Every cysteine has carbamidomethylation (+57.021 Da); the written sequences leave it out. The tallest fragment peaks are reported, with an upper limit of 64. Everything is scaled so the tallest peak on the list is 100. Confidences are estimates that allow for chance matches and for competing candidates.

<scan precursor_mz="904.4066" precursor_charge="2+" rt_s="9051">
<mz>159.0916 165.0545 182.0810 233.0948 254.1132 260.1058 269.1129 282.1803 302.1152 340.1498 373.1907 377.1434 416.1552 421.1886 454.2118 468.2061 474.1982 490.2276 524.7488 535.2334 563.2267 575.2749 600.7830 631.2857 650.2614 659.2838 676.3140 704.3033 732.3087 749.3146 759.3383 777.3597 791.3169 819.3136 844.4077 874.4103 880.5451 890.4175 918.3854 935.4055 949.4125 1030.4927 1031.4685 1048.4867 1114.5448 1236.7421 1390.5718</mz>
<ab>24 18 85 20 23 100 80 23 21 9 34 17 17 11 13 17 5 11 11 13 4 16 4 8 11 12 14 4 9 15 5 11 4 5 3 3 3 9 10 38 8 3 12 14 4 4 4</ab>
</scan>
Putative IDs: {"VCIFNDWLTSTMASY": 0.99}
PTMs: only the fixed ones
Elemental formula: C81H118N18O25S2
Monoisotopic mass: 1806.7957 Da
Error: +1.6 ppm
Share of listed intensity explained: 66%
Bonds covered: 7 of 14
Observed mass: 1806.799 Da
Order taken from the database: V1-C2, F4-W7, T9-M12
Peak annotations: 159.0916 is imm W, 182.0810 is y1, 233.0948 is internal-TM, 260.1058 is b2, 269.1129 is y2, 302.1152 is internal-DW, 340.1498 is y3, 373.1907 is b3, 377.1434 is internal-FND, 416.1552 is internal-NDW, 421.1886 is internal-CIF, 490.2276 is internal-IFND, 535.2334 is internal-CIFN, 563.2267 is internal-FNDW, 918.3854 is b7-NH3, 935.4055 is b7, 1031.4685 is b8-NH3, 1048.4867 is b8

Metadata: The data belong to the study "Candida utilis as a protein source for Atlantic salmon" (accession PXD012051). The sample under study is from Salmo salar. Digested with trypsin. Instrument used: Q Exactive.